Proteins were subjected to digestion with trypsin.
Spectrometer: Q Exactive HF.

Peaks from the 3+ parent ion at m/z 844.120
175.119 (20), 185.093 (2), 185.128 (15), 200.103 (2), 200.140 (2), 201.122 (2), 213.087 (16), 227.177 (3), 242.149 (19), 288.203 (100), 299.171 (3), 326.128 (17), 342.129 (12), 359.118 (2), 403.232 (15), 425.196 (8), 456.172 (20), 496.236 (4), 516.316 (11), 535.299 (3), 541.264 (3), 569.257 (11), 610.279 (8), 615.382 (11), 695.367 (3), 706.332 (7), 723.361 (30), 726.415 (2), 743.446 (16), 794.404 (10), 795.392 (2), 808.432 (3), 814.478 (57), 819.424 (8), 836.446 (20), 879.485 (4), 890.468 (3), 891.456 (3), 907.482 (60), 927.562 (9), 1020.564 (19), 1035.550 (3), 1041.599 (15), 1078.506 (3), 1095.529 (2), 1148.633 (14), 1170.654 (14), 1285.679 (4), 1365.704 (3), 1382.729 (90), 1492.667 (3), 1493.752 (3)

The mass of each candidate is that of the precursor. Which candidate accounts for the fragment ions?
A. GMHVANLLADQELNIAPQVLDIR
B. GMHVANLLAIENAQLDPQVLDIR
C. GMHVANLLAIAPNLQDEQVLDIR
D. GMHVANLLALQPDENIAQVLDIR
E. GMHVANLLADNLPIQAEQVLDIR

Pick D, GMHVANLLALQPDENIAQVLDIR. For the b and y ions, the match counts are 13 for A, 14 for B, 14 for C, 21 for D and 14 for E.

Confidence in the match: confident
Peaks accounted for: {"y1+": 175.119, "int(PD-CO)": 185.093, "int(LA)": 185.128, "int(AQ)": 200.103, "int(PD)": 213.087, "int(LL)": 227.177, "int(LQ)": 242.149, "y2+": 288.203, "int(ANL)": 299.171, "b3+": 326.128, "int(PDE)": 342.129, "int(DEN)": 359.118, "y3+": 403.232, "b4+": 425.196, "int(PDEN)": 456.172, "b5+": 496.236, "y4+": 516.316, "int(PDENI)": 569.257, "b6+": 610.279, "y5+": 615.382, "a7+": 695.367, "b7-NH3+": 706.332, "b7+": 723.361, "y6-NH3+": 726.415, "y6+": 743.446, "y7+": 814.478, "b8-NH3+": 819.424, "b8+": 836.446, "a9+": 879.485, "b9-NH3+": 890.468, "b9+": 907.482, "y8+": 927.562, "b10+": 1020.564, "y9+": 1041.599, "b11+": 1148.633, "y10+": 1170.654, "y11+": 1285.679, "y12-NH3+": 1365.704, "y12+": 1382.729, "y13-NH3+": 1493.752}